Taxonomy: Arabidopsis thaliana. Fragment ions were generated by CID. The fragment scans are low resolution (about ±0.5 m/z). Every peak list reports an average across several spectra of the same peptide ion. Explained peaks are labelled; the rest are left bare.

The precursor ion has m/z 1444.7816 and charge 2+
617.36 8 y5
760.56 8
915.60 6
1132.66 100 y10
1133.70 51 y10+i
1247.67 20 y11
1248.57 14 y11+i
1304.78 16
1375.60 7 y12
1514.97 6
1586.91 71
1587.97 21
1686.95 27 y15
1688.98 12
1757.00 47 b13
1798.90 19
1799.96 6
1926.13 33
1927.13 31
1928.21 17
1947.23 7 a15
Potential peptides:
- (itraq8)-LLDIADEQTPLQDAFLLADDVLR (confidence 0.60)